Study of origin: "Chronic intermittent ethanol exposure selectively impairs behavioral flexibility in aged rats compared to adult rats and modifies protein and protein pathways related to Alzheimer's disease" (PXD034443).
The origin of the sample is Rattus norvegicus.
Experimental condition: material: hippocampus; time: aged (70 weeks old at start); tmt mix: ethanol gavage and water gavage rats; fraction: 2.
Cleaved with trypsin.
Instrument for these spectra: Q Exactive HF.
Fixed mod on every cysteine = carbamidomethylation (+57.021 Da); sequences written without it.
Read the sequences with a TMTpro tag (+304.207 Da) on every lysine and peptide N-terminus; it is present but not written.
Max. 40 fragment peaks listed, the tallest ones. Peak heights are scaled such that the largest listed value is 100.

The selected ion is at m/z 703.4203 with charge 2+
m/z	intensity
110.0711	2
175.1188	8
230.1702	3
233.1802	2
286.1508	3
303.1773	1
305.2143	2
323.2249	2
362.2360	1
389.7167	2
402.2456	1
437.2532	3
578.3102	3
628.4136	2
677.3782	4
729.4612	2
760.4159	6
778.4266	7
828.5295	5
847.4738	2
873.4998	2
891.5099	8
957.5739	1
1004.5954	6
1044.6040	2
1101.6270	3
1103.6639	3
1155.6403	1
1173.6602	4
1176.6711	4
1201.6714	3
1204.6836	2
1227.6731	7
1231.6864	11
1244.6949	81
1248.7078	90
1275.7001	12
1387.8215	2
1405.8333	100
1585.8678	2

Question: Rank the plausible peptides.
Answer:
1. GSEVTLLVQR (0.99)

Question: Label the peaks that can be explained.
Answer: 1405.8333 is parent; 175.1188 is y1; 891.5099 is b6; 778.4266 is b5; 1004.5954 is b7; 760.4159 is b5-H2O; 828.5295 is y7; 677.3782 is b4; 578.3102 is b3; 286.1508 is y2-NH3; 1103.6639 is b8; 1044.6040 is y9; 873.4998 is b6-H2O; 305.2143 is tag ion; 729.4612 is y6; 628.4136 is y5; 957.5739 is y8; 303.1773 is y2; 362.2360 is b1; 402.2456 is y3

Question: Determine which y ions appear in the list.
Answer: y1, y2, y3, y5, y6, y7, y8 and y9.

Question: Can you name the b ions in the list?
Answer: b1, b3, b4, b5, b6, b7 and b8.

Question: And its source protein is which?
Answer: Membrane-associated guanylate kinase, WW and PDZ domain-containing protein 1 (Magi1, Q4L1J4), residues 711 to 720 (other genes whose proteins hold it: 1).